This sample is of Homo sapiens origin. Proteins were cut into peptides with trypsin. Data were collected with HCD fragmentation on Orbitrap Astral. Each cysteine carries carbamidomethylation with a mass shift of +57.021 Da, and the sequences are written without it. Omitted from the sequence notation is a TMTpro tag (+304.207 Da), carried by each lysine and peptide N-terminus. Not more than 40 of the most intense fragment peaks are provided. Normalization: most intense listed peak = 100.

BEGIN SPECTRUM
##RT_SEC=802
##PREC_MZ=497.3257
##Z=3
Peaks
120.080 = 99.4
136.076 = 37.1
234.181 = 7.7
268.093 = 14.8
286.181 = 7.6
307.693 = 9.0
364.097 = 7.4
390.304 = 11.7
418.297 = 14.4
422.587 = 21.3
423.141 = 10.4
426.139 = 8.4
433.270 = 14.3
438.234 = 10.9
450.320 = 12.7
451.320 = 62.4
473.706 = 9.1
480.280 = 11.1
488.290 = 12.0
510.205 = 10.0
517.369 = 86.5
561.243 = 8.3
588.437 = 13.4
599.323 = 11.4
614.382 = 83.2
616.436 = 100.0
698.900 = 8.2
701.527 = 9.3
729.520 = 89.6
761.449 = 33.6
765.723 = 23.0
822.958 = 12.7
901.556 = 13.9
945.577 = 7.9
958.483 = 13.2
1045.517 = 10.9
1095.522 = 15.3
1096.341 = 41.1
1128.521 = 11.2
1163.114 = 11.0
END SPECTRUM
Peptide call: IVVLFYK
Estimated confidence: 0.99
Other candidates: -
PTMs: only the fixed ones
Chemical formula: C62[13C]14H122N10[15N]4O15
Calculated monoisotopic mass: 1488.9565 Da
Share of listed intensity explained: 65%
Backbone bonds with an ion: 6 of 6
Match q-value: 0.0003
Neutral mass: 1488.955 Da
Peak identities: 451.320 y1; 614.382 y2; 307.693 y2^2+; 761.449 y3; 418.297 b1; 517.369 b2; 616.436 b3; 729.520 b4; 390.304 a1; 588.437 a3; 701.527 a4; 120.080 imm F; 136.076 imm Y